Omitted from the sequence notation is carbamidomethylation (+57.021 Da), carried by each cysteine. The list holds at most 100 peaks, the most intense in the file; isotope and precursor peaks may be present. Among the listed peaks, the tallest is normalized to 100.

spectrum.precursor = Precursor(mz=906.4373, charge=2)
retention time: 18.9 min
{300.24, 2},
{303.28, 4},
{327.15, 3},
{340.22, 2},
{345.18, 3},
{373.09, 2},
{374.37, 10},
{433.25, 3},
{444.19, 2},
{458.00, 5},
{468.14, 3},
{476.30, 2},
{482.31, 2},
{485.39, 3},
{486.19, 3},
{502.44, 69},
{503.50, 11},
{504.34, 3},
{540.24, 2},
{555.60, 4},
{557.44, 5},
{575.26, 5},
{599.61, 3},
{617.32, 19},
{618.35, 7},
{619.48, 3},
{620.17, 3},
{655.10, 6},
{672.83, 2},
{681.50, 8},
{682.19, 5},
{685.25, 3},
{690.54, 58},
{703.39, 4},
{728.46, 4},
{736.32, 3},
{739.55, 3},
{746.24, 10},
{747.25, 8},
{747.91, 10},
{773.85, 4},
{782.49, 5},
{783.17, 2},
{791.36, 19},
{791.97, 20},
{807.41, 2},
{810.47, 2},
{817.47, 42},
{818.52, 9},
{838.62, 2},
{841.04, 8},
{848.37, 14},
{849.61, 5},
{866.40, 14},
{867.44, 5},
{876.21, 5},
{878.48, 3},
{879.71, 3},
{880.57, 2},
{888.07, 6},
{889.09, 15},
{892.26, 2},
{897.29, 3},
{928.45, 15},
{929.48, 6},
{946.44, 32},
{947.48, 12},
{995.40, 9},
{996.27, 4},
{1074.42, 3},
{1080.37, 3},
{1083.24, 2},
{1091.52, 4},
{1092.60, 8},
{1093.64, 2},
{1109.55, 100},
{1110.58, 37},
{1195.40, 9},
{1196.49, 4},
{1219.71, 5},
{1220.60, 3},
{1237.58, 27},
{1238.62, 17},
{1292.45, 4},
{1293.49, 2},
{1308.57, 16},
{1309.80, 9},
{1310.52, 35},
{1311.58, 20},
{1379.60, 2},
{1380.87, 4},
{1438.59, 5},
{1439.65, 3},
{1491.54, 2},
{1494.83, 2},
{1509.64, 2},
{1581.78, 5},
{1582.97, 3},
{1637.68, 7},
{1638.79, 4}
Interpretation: MVSDAAKYEAEDKAQR
How sure: secure, 99%
Other possibilities: none
Mass error: +4.5 ppm; Protein match: Heat shock protein 70 (Tb11.01.3110, Q383E5); Position in protein: 521-536; Taxon: Trypanosoma brucei
Fragment annotation:
303.28 y2
374.37 y3
433.25 b4
476.30 a5
502.44 y4
503.50 y4 iso1
575.26 b6
617.32 y5
618.35 y5 iso1
681.50 y12-H2O++
685.25 b7-H2O
690.54 y12++
703.39 b7
746.24 y6
747.91 y13++
791.36 y14++
817.47 y7
818.52 y7 iso1
841.04 y15++
848.37 b8-H2O
866.40 b8
867.44 b8 iso1
928.45 y8-H2O
946.44 y8
947.48 y8 iso1
995.40 b9
996.27 b9 iso1
1091.52 y9-H2O
1109.55 y9
1110.58 y9 iso1
1195.40 b11
1196.49 b11 iso1
1237.58 y10
1238.62 y10 iso1
1292.45 b12-H2O
1308.57 y11
1310.52 b12
1311.58 b12 iso1
1379.60 y12
1438.59 b13
1439.65 b13 iso1
1509.64 b14
1581.78 y14
1582.97 y14 iso1
1637.68 b15
1638.79 b15 iso1

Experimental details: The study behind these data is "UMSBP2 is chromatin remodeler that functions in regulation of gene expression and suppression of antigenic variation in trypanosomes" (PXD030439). Origin (species): Trypanosoma brucei. The proteins underwent trypsin digestion. Data were collected with CID fragmentation on LTQ Orbitrap. Fragments were measured at unit resolution, so match them within 0.5 m/z.